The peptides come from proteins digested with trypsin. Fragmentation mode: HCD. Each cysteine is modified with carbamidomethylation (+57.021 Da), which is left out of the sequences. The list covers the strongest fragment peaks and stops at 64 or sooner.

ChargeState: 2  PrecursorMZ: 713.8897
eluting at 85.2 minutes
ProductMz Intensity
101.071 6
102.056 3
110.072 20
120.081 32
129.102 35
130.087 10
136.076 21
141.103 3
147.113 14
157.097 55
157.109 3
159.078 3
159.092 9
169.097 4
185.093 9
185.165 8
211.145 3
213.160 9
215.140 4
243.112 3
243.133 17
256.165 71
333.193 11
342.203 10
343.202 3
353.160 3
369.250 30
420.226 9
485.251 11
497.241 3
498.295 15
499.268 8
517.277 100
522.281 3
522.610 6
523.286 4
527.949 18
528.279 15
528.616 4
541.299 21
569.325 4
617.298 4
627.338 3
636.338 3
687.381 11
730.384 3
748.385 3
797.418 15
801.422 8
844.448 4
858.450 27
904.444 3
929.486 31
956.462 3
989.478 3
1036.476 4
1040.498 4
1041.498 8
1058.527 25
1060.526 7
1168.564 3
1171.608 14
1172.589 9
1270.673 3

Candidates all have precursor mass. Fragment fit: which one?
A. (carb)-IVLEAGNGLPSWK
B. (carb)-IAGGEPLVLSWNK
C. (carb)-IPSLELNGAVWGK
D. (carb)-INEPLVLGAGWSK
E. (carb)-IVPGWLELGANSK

It's A: (carb)-IVLEAGNGLPSWK. The b and y ion matches total 17 for A, 3 for B, 3 for C, 5 for D and 5 for E.

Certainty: 99%
Fragment assignments:
- 517.277: y4
- 256.165: b2
- 157.097: b1
- 129.102: a1
- 929.486: y9
- 369.250: b3
- 858.450: y8
- 1058.527: y10
- 243.133: int(LE)
- 498.295: b4
- 797.418: b8
- 147.113: y1
- 1171.608: y11
- 333.193: y2
- 687.381: y6
- 342.203: int(VLE)
- 130.087: y1-NH3
- 159.092: W immonium
- 213.160: int(VL)
- 420.226: y3
- 185.093: int(PS)
- 185.165: int(VL-CO)
- 499.268: y4-H2O
- 801.422: y7
- 1041.498: y10-NH3
- 215.140: int(LE-CO)
- 569.325: b5
- 1270.673: y12
- 102.056: E immonium
- 211.145: int(LP)
- 627.338: y12-NH3^2